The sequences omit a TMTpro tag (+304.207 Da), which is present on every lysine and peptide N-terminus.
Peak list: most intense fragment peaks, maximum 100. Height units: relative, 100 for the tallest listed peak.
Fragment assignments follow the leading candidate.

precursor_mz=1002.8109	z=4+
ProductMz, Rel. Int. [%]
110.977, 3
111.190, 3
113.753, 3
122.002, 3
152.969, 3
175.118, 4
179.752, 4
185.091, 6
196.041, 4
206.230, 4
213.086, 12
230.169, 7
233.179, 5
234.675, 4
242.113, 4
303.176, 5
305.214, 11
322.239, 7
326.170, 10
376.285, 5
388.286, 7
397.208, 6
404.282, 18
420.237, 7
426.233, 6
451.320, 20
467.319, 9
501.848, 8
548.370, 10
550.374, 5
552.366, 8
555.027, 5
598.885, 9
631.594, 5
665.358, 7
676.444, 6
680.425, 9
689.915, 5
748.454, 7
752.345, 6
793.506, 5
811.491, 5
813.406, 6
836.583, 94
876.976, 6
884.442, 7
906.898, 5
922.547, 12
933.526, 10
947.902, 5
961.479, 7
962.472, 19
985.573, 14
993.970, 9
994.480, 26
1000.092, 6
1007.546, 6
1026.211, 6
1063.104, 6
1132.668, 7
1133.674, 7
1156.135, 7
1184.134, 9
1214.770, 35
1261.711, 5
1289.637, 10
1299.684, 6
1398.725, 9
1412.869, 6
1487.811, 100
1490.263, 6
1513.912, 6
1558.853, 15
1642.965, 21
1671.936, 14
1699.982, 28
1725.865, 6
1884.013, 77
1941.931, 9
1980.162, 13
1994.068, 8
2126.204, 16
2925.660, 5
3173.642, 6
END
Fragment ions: y1 +K (451.320), y2 +P (548.370), y8 (1132.668), y9 +E (1261.711), y11 +PE (1487.811), y12 +A (1558.853), y13 +L (1671.936), y15 +PD (1884.013), b1 +V (404.282), b2 +K (836.583), b3++ +P (467.319), b6 +PPS (1214.770), b8 +PT (1412.869), b9 +T (1513.912), b10 +E (1642.965), b11 +G (1699.982), b15++ (1063.104), y16-H2O (1994.068), b6-H2O++ (598.885), b9-H2O++ (748.454), b13-H2O++ (933.526), a1 (376.285), int. PS (185.091), int. PD (213.086), int. GPS (242.113), int. PDL (326.170), int. PDLA (397.208), int. PSLQ (426.233), intact tag (305.214), y8 isotope (1133.674)
Candidate: VKPPPSPTTEGPSLQPDLAPEEAAGTQRPK
Reliability: very high, 99%
Lower-ranked matches: none
Intensity explained: 60%; Cleavages seen: 16 of 29; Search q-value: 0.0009; From protein: PALM2-AKAP2 fusion protein (Pakap, O54931); Organism: Mus musculus; Order not fixed by the main ion series: P4-S6, P7-T8, P12-Q15, P16-D17, P20-E21, A23-R28

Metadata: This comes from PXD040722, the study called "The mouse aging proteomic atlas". Material from Mus musculus was analysed. Experimental condition: strain: C57BL/6J; genotype: wild type; mixed in run: ages 6, 15, 24 and 30 months. The protease here was trypsin. The data come from Orbitrap Fusion Lumos.